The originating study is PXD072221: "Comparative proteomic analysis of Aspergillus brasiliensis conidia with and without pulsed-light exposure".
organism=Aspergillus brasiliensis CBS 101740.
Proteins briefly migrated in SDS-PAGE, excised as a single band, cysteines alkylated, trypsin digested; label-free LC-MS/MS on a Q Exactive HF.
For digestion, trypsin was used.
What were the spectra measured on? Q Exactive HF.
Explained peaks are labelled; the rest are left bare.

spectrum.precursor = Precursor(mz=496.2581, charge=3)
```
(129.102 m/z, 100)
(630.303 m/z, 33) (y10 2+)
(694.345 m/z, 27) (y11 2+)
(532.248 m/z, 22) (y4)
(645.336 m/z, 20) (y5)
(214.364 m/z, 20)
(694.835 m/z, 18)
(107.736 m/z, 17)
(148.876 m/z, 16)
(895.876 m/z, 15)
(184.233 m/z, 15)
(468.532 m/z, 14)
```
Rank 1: VKDNQEKIENNR
Posterior probability: 0.90
Other possibilities: none in contention
Molecular formula: C60H103N21O23; Theoretical neutral mass: 1485.7536 Da; Precursor error: -0.7 ppm; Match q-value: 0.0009; Source protein: 26S proteasome regulatory subunit 6A (ASPBRDRAFT_44893, A0A1L9UG72); Residues: 96-107; Organism: Aspergillus brasiliensis; Observed mass: 1485.752 Da; Residues whose order the peaks leave open: D3-K7, E9-R12